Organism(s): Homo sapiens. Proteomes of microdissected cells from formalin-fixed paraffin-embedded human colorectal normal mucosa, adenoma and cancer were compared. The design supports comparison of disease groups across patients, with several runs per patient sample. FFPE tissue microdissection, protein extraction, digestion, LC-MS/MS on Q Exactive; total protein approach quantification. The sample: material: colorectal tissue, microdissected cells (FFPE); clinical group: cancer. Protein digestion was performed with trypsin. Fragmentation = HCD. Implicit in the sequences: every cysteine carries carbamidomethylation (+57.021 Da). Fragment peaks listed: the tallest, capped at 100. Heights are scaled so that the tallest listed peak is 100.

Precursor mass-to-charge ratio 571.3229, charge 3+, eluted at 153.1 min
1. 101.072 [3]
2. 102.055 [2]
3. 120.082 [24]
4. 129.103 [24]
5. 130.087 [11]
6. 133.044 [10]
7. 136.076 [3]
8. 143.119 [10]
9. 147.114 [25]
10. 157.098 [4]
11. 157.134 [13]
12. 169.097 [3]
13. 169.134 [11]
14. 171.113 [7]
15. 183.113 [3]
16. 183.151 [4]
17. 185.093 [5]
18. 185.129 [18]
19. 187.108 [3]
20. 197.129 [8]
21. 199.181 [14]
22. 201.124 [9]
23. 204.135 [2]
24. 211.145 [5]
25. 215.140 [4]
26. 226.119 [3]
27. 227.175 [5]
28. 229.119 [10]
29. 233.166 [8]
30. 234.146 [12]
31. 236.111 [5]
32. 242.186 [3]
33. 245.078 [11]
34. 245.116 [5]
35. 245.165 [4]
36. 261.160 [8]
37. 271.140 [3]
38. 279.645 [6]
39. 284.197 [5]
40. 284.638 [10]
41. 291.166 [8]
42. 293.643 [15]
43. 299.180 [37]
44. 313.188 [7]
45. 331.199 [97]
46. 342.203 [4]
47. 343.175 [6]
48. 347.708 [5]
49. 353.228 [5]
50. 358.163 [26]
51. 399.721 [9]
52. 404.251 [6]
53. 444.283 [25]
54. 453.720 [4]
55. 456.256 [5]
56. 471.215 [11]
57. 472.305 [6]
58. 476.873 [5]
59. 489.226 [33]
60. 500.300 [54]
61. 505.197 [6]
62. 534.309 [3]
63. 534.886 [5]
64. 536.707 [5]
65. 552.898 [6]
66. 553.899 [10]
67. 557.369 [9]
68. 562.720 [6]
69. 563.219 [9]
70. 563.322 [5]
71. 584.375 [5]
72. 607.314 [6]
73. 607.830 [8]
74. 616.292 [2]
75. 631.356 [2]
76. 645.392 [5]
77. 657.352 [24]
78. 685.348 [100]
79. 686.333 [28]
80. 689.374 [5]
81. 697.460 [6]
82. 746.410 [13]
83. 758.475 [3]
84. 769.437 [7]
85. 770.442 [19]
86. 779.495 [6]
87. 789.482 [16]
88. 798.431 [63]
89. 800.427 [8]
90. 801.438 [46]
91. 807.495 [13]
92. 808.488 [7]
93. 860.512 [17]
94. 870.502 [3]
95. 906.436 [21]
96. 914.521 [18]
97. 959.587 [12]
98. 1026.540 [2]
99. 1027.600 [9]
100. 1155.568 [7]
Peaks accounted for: {"102.055": "imm. E", "129.103": "y(1)-H2O", "130.087": "y(1)-NH3", "133.044": "imm. C(cam)", "147.114": "y(1)", "157.098": "y(3)-H2O 2+", "169.134": "internal PV-CO", "183.151": "internal LP-CO", "185.093": "internal PS", "197.129": "internal PV", "199.181": "internal II-CO", "201.124": "internal ID-CO", "211.145": "internal LP", "227.175": "internal II", "229.119": "internal ID", "234.146": "y(2)", "236.111": "b(4)-H2O 2+", "245.078": "internal DE", "245.116": "b(4) 2+", "284.638": "b(5)-H2O 2+", "293.643": "b(5) 2+", "313.188": "y(3)-H2O", "331.199": "y(3)", "342.203": "internal IID", "343.175": "b(6) 2+", "358.163": "internal IDE", "399.721": "b(7) 2+", "444.283": "y(4)", "456.256": "b(8) 2+", "471.215": "b(4)-H2O", "489.226": "b(4)", "557.369": "y(5)", "657.352": "a(6)", "685.348": "b(6)", "770.442": "a(7)", "798.431": "b(7)", "801.438": "y(7)", "914.521": "y(8)", "1026.540": "b(9)", "1027.600": "y(9)"}
Best candidate: RCATPVIIDEILPSK (confidence 0.99)
Mods: only the fixed ones
Precursor error: +7.6 ppm
Bond coverage: 11 of 14
Source protein: Targeting protein for Xklp2 (TPX2, Q9ULW0)
Residues: 144-158
Precursor neutral mass: 1710.947 Da
Residues the ladder does not order: R1-T4